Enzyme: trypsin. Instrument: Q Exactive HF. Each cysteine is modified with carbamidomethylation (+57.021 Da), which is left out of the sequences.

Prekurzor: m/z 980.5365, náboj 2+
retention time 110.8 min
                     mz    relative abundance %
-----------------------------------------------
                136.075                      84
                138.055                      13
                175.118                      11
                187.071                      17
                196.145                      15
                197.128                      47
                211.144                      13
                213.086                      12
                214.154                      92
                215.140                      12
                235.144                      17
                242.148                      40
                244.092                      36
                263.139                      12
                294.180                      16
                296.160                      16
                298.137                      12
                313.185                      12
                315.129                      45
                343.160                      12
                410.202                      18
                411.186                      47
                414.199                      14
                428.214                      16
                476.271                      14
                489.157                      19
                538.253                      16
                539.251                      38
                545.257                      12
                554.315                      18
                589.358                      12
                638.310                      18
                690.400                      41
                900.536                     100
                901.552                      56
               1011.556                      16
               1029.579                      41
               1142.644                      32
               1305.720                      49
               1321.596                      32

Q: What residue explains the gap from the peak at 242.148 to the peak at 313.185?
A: A difference of 71.037 is observed; it matches alanine (A), residue mass 71.037.

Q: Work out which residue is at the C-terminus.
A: Lysine, K.

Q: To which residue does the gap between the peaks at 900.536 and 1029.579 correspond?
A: Delta = 129.043; match: glutamate (E) (residue mass 129.043).

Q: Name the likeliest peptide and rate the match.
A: QIADQVYIEPLTLESLK
Conf.: 0.99

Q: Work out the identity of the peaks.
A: y8 = 900.54, a2 = 214.15, Imm-Y = 136.08, y8 iso1 = 901.55, y11 = 1305.72, internal-LT-H2O = 197.13, b4-NH3 = 411.19, internal-ADQ = 315.13, y9 = 1029.58, y6 = 690.40, b2 = 242.15, b5-NH3 = 539.25, internal-DQ = 244.09, y10 = 1142.64, b4-H2O = 410.20, b6-NH3 = 638.31, internal-PLTLE = 554.32, internal-AD = 187.07, internal-VY-CO = 235.14, b4 = 428.21, b5-H2O = 538.25, y9-H2O = 1011.56, b3-NH3 = 296.16, internal-ADQV = 414.20, y4 = 476.27, internal-PL = 211.14, internal-DQV = 343.16, internal-VY = 263.14, y5 = 589.36, internal-LT = 215.14, b3 = 313.19

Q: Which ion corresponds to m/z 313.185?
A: The ion observed at m/z 313.185 is b3. It represents the first 3 residues (QIA), charge 1+.

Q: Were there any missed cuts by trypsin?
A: Zero.